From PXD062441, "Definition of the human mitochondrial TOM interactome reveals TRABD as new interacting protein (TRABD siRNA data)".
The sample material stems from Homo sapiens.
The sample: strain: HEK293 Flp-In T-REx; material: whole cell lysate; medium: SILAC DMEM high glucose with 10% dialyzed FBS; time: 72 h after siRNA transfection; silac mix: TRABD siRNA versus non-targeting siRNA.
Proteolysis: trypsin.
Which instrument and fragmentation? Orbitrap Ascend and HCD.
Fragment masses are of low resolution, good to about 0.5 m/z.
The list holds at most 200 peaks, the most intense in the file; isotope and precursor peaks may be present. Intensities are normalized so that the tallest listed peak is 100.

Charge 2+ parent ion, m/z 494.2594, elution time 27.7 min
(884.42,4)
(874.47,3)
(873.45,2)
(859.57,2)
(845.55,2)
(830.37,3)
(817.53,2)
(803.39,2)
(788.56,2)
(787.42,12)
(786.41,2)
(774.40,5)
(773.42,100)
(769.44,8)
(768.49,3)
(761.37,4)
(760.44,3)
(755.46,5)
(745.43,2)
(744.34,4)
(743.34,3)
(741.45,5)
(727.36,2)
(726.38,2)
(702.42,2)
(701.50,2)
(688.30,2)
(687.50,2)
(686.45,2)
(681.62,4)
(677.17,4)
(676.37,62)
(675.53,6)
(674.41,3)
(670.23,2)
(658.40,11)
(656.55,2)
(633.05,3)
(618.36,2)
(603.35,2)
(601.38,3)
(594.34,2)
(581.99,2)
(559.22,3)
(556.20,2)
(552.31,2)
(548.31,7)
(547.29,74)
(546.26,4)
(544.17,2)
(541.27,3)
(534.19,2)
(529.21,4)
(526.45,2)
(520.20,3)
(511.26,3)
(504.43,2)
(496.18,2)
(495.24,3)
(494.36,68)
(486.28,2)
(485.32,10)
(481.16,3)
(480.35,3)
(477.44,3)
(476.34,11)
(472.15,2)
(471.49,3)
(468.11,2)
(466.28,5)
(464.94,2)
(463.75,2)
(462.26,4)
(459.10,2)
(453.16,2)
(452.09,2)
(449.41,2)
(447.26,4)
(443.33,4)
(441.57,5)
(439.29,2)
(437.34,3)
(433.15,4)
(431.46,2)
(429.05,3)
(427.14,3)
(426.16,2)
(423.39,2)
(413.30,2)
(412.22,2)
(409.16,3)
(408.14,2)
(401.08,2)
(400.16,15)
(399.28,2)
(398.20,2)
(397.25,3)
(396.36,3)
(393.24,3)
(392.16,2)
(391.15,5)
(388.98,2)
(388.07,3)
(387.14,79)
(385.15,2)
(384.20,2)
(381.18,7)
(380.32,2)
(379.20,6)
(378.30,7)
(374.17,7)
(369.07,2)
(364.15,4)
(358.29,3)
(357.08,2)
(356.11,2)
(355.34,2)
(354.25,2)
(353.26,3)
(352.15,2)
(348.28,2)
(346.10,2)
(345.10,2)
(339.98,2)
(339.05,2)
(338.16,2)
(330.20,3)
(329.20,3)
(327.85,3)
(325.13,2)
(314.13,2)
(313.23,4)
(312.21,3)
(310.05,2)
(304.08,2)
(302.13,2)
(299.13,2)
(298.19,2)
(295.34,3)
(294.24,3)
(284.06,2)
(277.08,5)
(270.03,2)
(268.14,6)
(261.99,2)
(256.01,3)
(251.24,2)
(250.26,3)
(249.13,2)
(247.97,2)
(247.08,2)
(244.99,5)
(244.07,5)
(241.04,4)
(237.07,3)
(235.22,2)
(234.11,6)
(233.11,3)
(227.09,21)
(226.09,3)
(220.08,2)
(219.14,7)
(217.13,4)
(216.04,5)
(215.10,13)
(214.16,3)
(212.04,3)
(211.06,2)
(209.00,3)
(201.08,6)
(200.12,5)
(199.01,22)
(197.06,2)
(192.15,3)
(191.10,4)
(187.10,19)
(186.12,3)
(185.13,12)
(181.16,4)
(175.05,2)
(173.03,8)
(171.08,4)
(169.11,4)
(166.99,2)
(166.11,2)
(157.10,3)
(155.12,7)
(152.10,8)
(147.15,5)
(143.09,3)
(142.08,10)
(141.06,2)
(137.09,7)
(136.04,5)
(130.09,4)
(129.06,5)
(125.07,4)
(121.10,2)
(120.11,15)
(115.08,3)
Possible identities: {"LTPEFSQR(+10.01)": "firm, 99%"}
Mods: a heavy SILAC label on R8
Molecular formula: C37[13C]6H68N8[15N]4O14
Precursor mass error: -1.8 ppm
Share of listed intensity explained: 38%
From protein: Glutathione S-transferase LANCL1 (LANCL1, O43813)
Residues: 28-35
Protein's organism: Homo sapiens
Neutral mass: 986.504 Da
Stretches of unproven order: none
Fragment annotation: 773.42 [y6], 387.14 [y6^2], 547.29 [y4], 676.37 [y5], 187.10 [a2], 120.11 [imm(F)], 400.16 [y3], 215.10 [b2], 185.13 [y1], 485.32 [precursor-H2O^2], 548.31 [y4 isotope], 774.40 [y6 isotope], 313.23 [y2], 874.47 [y7], 312.21 [b3], 401.08 [y3 isotope], 803.39 [b7]